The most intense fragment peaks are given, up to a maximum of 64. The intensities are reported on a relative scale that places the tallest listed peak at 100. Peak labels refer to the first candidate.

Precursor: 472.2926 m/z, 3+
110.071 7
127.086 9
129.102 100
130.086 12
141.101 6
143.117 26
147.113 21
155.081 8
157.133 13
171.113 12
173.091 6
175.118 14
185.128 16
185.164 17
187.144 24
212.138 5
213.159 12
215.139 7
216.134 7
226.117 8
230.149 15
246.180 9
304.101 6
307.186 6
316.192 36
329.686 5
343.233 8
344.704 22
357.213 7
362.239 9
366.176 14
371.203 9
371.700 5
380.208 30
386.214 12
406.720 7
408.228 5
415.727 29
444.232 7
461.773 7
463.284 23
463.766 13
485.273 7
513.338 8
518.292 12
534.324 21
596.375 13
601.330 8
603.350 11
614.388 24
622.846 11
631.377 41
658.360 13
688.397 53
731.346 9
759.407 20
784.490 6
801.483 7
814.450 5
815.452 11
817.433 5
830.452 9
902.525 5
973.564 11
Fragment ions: y1-H2O = 129.102 | y1-NH3 = 130.086 | y1 = 147.113 | b2-H2O = 212.138 | int GPA = 226.117 | b2 = 230.149 | y6-H2O^2 = 307.186 | y6^2 = 316.192 | b3 = 343.233 | y7^2 = 344.704 | y3 = 362.239 | y4 = 463.284 | int PATSK = 485.273 | b5 = 513.338 | y5 = 534.324 | b6-H2O = 596.375 | b6 = 614.388 | y6 = 631.377 | y7 = 688.397 | b8 = 784.490 | y8 = 801.483 | y9 = 902.525 | y10 = 973.564
Candidates:
* TKIVATLGPATSKK	99%
Chemical formula: C63H115N17O19; Calculated mass: 1413.8555 Da; Precursor error: +0.3 ppm; Matched intensity: 50%; Bonds covered: 11 of 13

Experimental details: The material is from Maribacter sp. MAR_2009_72. Sample details: strain: MAR_2009_72 (DSM 29384); material: cells; medium: HaHa_100V with 0.3 g/L casamino acids; treatment: galactose; dose: 2 g/L; time: harvest at OD600 0.25. Peptides were produced with trypsin as the protease. Fragment spectra were generated by HCD and measured on Q Exactive HF.